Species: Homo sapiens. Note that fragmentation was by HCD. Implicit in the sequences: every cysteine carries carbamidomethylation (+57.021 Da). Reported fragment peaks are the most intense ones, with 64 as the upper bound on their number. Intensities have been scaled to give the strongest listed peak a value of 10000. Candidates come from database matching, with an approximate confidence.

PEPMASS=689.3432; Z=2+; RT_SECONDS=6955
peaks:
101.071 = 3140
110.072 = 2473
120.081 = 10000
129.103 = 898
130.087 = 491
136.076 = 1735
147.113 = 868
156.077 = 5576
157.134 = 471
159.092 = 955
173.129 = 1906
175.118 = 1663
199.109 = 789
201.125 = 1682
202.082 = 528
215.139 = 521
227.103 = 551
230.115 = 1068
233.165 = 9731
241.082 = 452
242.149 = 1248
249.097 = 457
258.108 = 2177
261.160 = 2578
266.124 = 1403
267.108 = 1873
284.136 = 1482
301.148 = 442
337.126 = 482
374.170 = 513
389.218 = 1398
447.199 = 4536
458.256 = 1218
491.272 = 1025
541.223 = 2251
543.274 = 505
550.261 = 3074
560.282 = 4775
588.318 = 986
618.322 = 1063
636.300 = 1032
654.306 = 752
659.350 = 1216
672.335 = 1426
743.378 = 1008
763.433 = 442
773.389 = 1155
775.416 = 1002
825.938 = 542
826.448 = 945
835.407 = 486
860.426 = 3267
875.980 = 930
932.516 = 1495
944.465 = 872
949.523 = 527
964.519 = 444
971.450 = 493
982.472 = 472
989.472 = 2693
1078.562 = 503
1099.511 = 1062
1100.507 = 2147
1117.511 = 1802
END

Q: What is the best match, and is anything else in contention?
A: FLQESNVLYQH
Match confidence: 0.99

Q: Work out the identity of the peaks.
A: 101.071 is immonium Q; 110.072 is immonium H; 120.081 is immonium F; 136.076 is immonium Y; 156.077 is y1; 202.082 is internal SN; 230.115 is internal QE-CO; 233.165 is a2; 242.149 is internal LQ; 258.108 is internal QE; 261.160 is b2; 266.124 is y2-H2O; 267.108 is y2-NH3; 284.136 is y2; 301.148 is internal SNV; 389.218 is b3; 447.199 is y3; 550.261 is y9-H2O^2+; 560.282 is y4; 659.350 is y5; 773.389 is y6; 860.426 is y7; 971.450 is y8-H2O; 989.472 is y8; 1099.511 is y9-H2O; 1100.507 is y9-NH3